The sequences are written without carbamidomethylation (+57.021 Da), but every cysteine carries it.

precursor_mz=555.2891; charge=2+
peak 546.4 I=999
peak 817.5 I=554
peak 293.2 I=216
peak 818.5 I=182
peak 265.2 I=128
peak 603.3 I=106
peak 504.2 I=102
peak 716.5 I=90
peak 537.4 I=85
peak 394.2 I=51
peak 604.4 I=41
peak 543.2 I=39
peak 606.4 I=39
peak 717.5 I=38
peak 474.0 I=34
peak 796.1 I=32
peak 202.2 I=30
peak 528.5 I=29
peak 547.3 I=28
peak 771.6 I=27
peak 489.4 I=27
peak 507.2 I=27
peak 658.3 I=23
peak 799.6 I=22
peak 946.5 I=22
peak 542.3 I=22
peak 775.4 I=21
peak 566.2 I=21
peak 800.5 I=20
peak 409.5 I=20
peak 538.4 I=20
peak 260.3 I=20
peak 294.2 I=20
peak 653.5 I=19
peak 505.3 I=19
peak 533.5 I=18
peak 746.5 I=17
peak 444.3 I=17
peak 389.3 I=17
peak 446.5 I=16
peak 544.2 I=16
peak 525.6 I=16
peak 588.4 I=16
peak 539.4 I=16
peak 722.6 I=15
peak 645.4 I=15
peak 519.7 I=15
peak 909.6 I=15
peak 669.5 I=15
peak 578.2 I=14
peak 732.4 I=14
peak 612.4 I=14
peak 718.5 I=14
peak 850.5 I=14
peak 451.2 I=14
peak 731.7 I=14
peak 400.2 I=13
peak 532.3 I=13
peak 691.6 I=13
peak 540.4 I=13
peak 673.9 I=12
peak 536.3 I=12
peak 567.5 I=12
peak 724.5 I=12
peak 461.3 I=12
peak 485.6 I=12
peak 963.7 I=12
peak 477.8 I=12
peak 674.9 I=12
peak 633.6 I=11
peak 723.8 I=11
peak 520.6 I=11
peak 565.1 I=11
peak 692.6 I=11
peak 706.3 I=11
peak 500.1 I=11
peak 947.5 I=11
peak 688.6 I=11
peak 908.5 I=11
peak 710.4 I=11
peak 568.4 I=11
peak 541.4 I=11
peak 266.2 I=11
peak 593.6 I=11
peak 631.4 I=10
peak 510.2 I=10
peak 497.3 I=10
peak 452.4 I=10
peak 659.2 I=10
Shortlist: {"YETLVDELK": "99%"}
Chemical formula: C50H80N10O18
Share of listed intensity explained: 69%
Bonds covered: 4 of 8
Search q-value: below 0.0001
Stretches of unproven order: Y1-E2, D6-K9
Labelled peaks:
546.4  prec-18^2
817.5  y7
293.2  b2
818.5  y7+i
265.2  a2
603.3  y5
504.2  y4
716.5  y6
394.2  b3
604.4  y5+i
606.4  b5
717.5  y6+i
489.4  b4-18
507.2  b4
799.6  y7-18
409.5  y7^2
505.3  y4+i

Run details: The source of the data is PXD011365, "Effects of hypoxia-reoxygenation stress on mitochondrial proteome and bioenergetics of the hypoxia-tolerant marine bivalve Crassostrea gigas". The sample comes from Magallana gigas. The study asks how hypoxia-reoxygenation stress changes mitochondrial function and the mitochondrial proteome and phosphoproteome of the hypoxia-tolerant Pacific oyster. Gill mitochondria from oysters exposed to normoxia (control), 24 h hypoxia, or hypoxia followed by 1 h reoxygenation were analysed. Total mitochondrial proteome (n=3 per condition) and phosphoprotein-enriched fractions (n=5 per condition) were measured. For digestion, trypsin was used. MS2 resolution: low (0.5 m/z tolerance).